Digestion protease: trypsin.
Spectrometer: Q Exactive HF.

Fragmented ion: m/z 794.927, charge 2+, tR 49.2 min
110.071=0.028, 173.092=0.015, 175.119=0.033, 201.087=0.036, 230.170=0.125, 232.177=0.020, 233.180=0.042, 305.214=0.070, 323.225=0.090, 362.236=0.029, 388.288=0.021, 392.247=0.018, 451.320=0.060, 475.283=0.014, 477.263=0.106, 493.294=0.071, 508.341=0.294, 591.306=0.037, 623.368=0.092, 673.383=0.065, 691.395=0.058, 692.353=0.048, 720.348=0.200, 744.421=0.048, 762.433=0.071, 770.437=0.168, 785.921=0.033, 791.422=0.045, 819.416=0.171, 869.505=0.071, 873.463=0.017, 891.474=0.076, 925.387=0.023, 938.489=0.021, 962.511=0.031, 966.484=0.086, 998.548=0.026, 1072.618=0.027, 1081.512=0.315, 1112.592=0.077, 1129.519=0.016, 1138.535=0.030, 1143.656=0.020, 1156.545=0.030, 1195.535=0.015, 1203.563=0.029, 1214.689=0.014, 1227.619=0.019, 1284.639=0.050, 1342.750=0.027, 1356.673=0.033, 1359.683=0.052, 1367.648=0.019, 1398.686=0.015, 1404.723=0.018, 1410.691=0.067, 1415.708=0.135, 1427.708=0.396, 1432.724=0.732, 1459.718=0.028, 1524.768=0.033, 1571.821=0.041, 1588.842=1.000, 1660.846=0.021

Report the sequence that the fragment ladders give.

The precursor ion at m/z 794.927 carries charge 2+, so its neutral mass is 1587.839 Da.

Stepping through the y ions from the C-terminus, beginning from water plus a proton (19.018):
y1 451.320: +432.302 = K(+304.21)
y2 508.341: +57.021 = G
y3 623.368: +115.027 = D
y4 770.437: +147.069 = F
y5 869.505: +99.068 = V
y6 998.548: +129.043 = E
y7 1112.592: +114.044 = N
y8 1227.619: +115.027 = D
Delta (MH+ - last y): 361.23 = G with the terminal +304.21

b series | from N-terminus | start H+ (1.007):
b1 362.236: +361.229 = G with the terminal +304.21
b2 477.263: +115.027 = D
b3 591.306: +114.043 = N
b4 720.348: +129.042 = E
b5 819.416: +99.068 = V
b6 966.484: +147.068 = F
b7 1081.512: +115.028 = D
b8 1138.535: +57.023 = G
From: last b ion; to: whole peptide (MH+ - H2O); difference: 432.30 = K(+304.21)

The peptide assignment is [+304.2071]-GDNEVFDGK[+304.2071], for which the calculated mass is 1587.839 Da.

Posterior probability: 99%
Matched peaks:
| m/z | ion |
|---|---|
| 451.32 | y1 |
| 508.34 | y2 |
| 623.37 | y3 |
| 770.44 | y4 |
| 869.51 | y5 |
| 998.55 | y6 |
| 1112.59 | y7 |
| 1227.62 | y8 |
| 362.24 | b1 |
| 477.26 | b2 |
| 591.31 | b3 |
| 720.35 | b4 |
| 819.42 | b5 |
| 966.48 | b6 |
| 1081.51 | b7 |
| 1138.54 | b8 |
| 692.35 | a4 |
| 791.42 | a5 |
| 938.49 | a6 |
| 785.92 | parent-H2O²⁺ |
| 1588.84 | parent |
| 305.21 | cleaved tag |